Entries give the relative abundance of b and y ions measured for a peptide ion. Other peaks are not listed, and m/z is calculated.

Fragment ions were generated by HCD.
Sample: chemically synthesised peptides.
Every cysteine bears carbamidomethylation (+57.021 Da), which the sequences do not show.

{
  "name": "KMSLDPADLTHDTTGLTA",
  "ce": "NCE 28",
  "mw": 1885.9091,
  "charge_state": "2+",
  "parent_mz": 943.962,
  "mz_values": [191.103, 260.143, 304.187, 347.175, 460.259, 462.256, 563.304, 575.286, 605.300, 662.814, 713.338, 714.336, 743.376, 763.861, 792.372, 815.389, 848.914, 858.403, 899.438, 916.437, 971.487, 1029.521, 1072.534, 1144.548, 1209.593, 1312.638, 1324.620, 1427.665],
  "intensity_values": [0.100, 0.100, 0.020, 0.050, 0.090, 0.050, 0.030, 1.000, 0.030, 0.150, 0.170, 0.050, 0.100, 0.160, 0.390, 0.160, 0.710, 0.140, 0.390, 0.110, 0.090, 0.090, 0.090, 0.040, 0.070, 0.300, 0.050, 0.040],
  "ann": ["y2", "b2", "y3", "b3", "b4", "y5", "y6", "b5", "b11^2", "b12^2", "b13^2", "y14^2", "b7", "b14^2", "b15^2", "y8", "b16^2", "b8", "b17^2", "y9", "b9", "y10", "b10", "y11", "b11", "y13", "b12", "y14"]
}

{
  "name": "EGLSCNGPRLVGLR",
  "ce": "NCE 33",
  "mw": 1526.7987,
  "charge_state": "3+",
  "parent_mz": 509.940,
  "mz_values": [175.119, 187.071, 345.224, 405.769, 434.280, 444.293, 491.301, 557.377, 571.317, 614.833, 620.809, 671.375, 699.885],
  "intensity_values": [0.060, 0.050, 0.040, 0.060, 0.170, 0.020, 0.310, 0.020, 0.490, 1.000, 0.020, 0.110, 0.100],
  "ann": ["y1", "b2", "y3", "y7^2", "y8^2", "y4", "y9^2", "y5", "y10^2", "y11^2", "b12^2", "y12^2", "y13^2"]
}

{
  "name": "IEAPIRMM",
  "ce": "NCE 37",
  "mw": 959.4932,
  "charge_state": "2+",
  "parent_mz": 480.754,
  "mz_values": [150.058, 243.134, 281.099, 314.171, 324.172, 437.200, 524.308, 550.284, 647.337, 718.374, 847.416],
  "intensity_values": [0.030, 0.540, 0.020, 0.040, 0.230, 0.110, 0.010, 0.160, 0.740, 1.000, 0.450],
  "ann": ["y1", "b2", "y2", "b3", "y5^2", "y3", "b5", "y4", "y5", "y6", "y7"]
}

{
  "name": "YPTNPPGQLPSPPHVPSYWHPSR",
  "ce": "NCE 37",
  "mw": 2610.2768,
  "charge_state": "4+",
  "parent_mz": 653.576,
  "mz_values": [175.119, 180.106, 248.635, 261.123, 262.151, 359.204, 362.171, 422.544, 423.206, 454.895, 476.214, 487.246, 496.263, 515.249, 516.257, 564.783, 573.267, 633.312, 681.839, 682.342, 727.341, 730.365, 742.370, 773.881, 822.408, 845.405, 855.400, 878.950, 932.437, 965.478, 968.484, 1029.490, 1128.558, 1265.617, 1362.670],
  "intensity_values": [0.150, 0.010, 0.050, 0.060, 0.020, 0.420, 0.040, 0.020, 0.020, 0.030, 0.150, 0.120, 0.160, 0.140, 0.090, 0.020, 0.070, 0.060, 0.090, 0.130, 0.100, 0.340, 0.030, 0.030, 0.020, 0.030, 0.210, 0.010, 0.050, 0.010, 0.070, 1.000, 0.130, 0.050, 0.090],
  "ann": ["y1", "y3^2", "y4^2", "b2", "y2", "y3", "b3", "y10^3", "y6^2", "y11^3", "b4", "y12^3", "y4", "y8^2", "y13^3", "y9^2", "b5", "y10^2", "y11^2", "y5", "b7", "y12^2", "b14^2", "y13^2", "y14^2", "y6", "b8", "y15^2", "y7", "b18^2", "b9", "y8", "y9", "y10", "y11"]
}

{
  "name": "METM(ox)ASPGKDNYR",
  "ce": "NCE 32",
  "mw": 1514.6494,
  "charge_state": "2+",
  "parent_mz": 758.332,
  "mz_values": [175.119, 261.090, 362.138, 425.214, 452.225, 468.730, 509.173, 567.252, 577.767, 580.211, 628.290, 667.243, 692.812, 695.347, 752.369, 849.421, 936.453, 1007.490, 1154.526, 1255.574],
  "intensity_values": [0.060, 0.180, 0.130, 0.070, 0.210, 0.070, 0.030, 0.080, 0.130, 0.030, 0.350, 0.050, 0.040, 0.020, 0.060, 1.000, 0.450, 0.400, 0.060, 0.070],
  "ann": ["y1", "b2", "b3", "y7^2", "y3", "y8^2", "b4", "y4", "y10^2", "b5", "y11^2", "b6", "y12^2", "y5", "y6", "y7", "y8", "y9", "y10", "y11"]
}

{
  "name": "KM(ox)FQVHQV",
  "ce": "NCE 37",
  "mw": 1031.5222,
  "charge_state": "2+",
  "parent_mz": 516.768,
  "mz_values": [118.086, 246.145, 276.138, 383.204, 394.200, 458.229, 482.272, 551.265, 610.331, 650.333, 757.399, 787.392, 904.435],
  "intensity_values": [0.106, 0.353, 0.388, 1.000, 0.282, 0.188, 0.165, 0.082, 0.106, 0.518, 0.306, 0.365, 0.118],
  "ann": ["y1", "y2", "b2", "y3", "b6^2", "b7^2", "y4", "b4", "y5", "b5", "y6", "b6", "y7"]
}

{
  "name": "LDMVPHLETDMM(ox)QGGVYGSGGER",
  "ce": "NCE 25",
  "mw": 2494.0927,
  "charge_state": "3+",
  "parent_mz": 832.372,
  "mz_values": [175.119, 229.118, 360.159, 418.204, 459.227, 505.237, 533.749, 562.258, 576.274, 607.267, 641.794, 672.787, 693.339, 715.312, 725.321, 779.341, 780.825, 806.423, 807.852, 824.390, 836.362, 881.411, 885.897, 935.466, 938.433, 967.428, 1018.944, 1066.491, 1068.478, 1133.998, 1151.540, 1191.512, 1213.527, 1282.581, 1429.616],
  "intensity_values": [0.030, 0.080, 0.150, 0.040, 0.100, 0.080, 0.090, 0.580, 0.030, 0.130, 0.020, 0.060, 0.070, 0.110, 1.000, 0.160, 0.030, 0.030, 0.190, 0.200, 0.260, 0.350, 0.230, 0.090, 0.630, 0.030, 0.320, 0.300, 0.030, 0.060, 0.120, 0.060, 0.030, 0.180, 0.120],
  "ann": ["y1", "b2", "b3", "y4", "b4", "y5", "y11^2", "y6", "b10^2", "y12^2", "b11^2", "y13^2", "b6", "b12^2", "y7", "b13^2", "y15^2", "b7", "b14^2", "y8", "b15^2", "y9", "b16^2", "b8", "y10", "b17^2", "y19^2", "y11", "y20^2", "y21^2", "b10", "y22^2", "y12", "b11", "b12"]
}

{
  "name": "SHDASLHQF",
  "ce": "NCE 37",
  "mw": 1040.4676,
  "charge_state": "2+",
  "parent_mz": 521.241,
  "mz_values": [166.086, 225.098, 294.145, 340.125, 374.672, 411.162, 431.204, 477.725, 498.194, 611.278, 702.357, 817.384],
  "intensity_values": [0.916, 1.000, 0.116, 0.232, 0.074, 0.158, 0.232, 0.063, 0.200, 0.232, 0.074, 0.147],
  "ann": ["y1", "b2", "y2", "b3", "b7^2", "b4", "y3", "y8^2", "b5", "b6", "y6", "y7"]
}

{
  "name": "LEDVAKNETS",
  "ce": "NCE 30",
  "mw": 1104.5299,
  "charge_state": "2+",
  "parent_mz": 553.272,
  "mz_values": [106.050, 207.098, 243.134, 358.161, 457.229, 500.751, 528.266, 578.278, 649.315, 748.384, 863.411, 899.447, 992.453, 1000.495],
  "intensity_values": [0.190, 0.160, 1.000, 0.670, 0.070, 0.080, 0.130, 0.250, 0.590, 0.340, 0.840, 0.160, 0.180, 0.040],
  "ann": ["y1", "y2", "b2", "b3", "b4", "b9^2", "b5", "y5", "y6", "y7", "y8", "b8", "y9", "b9"]
}

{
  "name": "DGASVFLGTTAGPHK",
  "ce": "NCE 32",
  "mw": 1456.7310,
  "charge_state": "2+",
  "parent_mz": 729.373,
  "mz_values": [147.113, 173.056, 244.093, 284.172, 331.125, 381.224, 430.193, 438.246, 509.283, 514.780, 564.314, 577.262, 607.830, 610.331, 690.346, 747.367, 768.400, 881.484, 1028.552, 1127.621, 1214.653],
  "intensity_values": [0.260, 0.170, 0.300, 0.060, 0.210, 0.160, 0.060, 0.210, 0.160, 0.040, 0.030, 0.080, 0.050, 0.140, 0.020, 0.020, 0.970, 0.560, 1.000, 0.150, 0.100],
  "ann": ["y1", "b2", "b3", "y2", "b4", "y3", "b5", "y4", "y5", "y10^2", "y11^2", "b6", "y12^2", "y6", "b7", "b8", "y8", "y9", "y10", "y11", "y12"]
}